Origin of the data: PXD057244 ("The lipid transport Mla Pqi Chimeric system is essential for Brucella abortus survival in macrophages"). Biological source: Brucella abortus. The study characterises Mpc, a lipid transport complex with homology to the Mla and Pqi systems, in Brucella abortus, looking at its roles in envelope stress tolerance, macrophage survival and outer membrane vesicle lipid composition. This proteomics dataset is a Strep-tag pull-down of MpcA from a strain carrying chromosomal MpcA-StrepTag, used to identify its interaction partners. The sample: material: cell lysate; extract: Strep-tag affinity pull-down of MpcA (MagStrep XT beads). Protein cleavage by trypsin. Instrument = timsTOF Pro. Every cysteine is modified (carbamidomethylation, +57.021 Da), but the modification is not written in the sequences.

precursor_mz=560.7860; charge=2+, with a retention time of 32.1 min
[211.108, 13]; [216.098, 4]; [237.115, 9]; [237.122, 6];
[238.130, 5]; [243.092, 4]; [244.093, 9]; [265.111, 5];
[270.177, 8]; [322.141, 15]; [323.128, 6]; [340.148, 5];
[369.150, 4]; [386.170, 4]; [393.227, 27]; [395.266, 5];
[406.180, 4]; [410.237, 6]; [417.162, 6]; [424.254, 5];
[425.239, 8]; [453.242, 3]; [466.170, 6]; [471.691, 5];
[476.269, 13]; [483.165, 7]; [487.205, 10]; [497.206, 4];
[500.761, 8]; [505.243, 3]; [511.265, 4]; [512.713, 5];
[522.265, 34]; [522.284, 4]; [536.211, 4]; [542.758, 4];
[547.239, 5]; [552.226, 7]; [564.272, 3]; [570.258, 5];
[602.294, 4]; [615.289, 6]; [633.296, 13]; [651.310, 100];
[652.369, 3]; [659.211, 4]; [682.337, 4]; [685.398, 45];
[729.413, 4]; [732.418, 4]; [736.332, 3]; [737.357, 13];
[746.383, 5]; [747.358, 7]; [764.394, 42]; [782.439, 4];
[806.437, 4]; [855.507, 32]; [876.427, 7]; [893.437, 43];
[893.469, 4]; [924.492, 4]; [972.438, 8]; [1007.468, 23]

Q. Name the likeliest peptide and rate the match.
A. LNELEEFAR, probability 99%

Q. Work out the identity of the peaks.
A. 651.31 y5+, 893.44 y7+, 764.39 y6+, 522.27 y4+, 393.23 y3+, 1007.47 y8+, 211.11 b2-NH3+, 633.30 y5-H2O+, 244.09 int(NE), 747.36 y6-NH3+, 340.15 b3-NH3+, 746.38 y6-H2O+, 216.10 int(NE-CO), 505.24 y4-NH3+, 453.24 b4-NH3+

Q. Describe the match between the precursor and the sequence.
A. Theoretical m/z 560.7853; mass error +1.3 ppm.

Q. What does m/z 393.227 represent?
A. The peak at m/z 393.227 comes from y3+, that is, the last 3 residues (FAR), charge 1+.

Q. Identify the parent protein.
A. PNPLA domain-containing protein (BruAb1_1082, Q57D59), residues 85 to 93.

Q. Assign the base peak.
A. At m/z 651.310 the ion is y5+, which denotes the last 5 residues (EEFAR), charge 1+.